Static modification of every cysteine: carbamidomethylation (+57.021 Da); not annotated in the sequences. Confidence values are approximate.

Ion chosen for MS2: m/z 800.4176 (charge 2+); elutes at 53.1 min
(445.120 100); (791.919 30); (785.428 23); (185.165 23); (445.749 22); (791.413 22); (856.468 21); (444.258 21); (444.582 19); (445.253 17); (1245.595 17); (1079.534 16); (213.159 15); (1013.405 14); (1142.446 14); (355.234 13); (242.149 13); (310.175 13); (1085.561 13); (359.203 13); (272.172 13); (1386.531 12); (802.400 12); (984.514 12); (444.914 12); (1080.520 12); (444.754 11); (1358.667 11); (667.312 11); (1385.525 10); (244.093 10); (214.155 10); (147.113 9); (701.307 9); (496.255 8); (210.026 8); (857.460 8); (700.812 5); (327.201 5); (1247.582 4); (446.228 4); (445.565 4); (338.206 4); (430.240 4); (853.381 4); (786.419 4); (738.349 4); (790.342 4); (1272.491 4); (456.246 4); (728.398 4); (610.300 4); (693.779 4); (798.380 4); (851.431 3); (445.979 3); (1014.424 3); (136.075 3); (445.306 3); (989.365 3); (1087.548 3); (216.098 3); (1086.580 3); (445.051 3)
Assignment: QLLCTQAGGQLASPR, probability 0.99
Precursor mass error: +0.5 ppm
Explained intensity: 31%
Bonds covered: 10 of 14
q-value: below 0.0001
Taxon: Homo sapiens
Termini: one end was not made by the enzyme
Order not fixed by the main ion series: Q1-L2, G9-L11, P14-R15
Fragment assignments:
(445.120 100) "none"; (791.919 30) "precursor-NH3++"; (785.428 23) "y8"; (185.165 23) "none"; (445.749 22) "none"; (791.413 22) "precursor-H2O++"; (856.468 21) "y9"; (444.258 21) "none"; (444.582 19) "none"; (445.253 17) "none"; (1245.595 17) "y12"; (1079.534 16) "none"; (213.159 15) "none"; (1013.405 14) "none"; (1142.446 14) "none"; (355.234 13) "b3"; (242.149 13) "b2"; (310.175 13) "none"; (1085.561 13) "y11"; (359.203 13) "y3"; (272.172 13) "y2"; (1386.531 12) "none"; (802.400 12) "none"; (984.514 12) "y10"; (444.914 12) "none"; (1080.520 12) "none"; (444.754 11) "none"; (1358.667 11) "y13"; (667.312 11) "none"; (1385.525 10) "none"; (244.093 10) "none"; (214.155 10) "a2"; (147.113 9) "none"; (701.307 9) "none"; (496.255 8) "none"; (210.026 8) "none"; (857.460 8) "none"; (700.812 5) "none"; (327.201 5) "none"; (1247.582 4) "none"; (446.228 4) "none"; (445.565 4) "none"; (338.206 4) "b3-NH3"; (430.240 4) "y4"; (853.381 4) "none"; (786.419 4) "none"; (738.349 4) "none"; (790.342 4) "none"; (1272.491 4) "none"; (456.246 4) "none"; (728.398 4) "y7"; (610.300 4) "none"; (693.779 4) "none"; (798.380 4) "b7-NH3"; (851.431 3) "none"; (445.979 3) "none"; (1014.424 3) "none"; (136.075 3) "none"; (445.306 3) "none"; (989.365 3) "none"; (1087.548 3) "none"; (216.098 3) "none"; (1086.580 3) "none"; (445.051 3) "none"

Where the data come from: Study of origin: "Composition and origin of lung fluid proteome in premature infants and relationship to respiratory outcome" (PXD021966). Derived from Homo sapiens. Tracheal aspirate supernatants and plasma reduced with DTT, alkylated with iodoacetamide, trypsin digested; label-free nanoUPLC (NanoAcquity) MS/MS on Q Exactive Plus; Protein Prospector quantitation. Recorded for this sample: material: tracheal aspirate; clinical group: intubated premature infant with lung injury. Protease: trypsin. Fragmentation mode: HCD.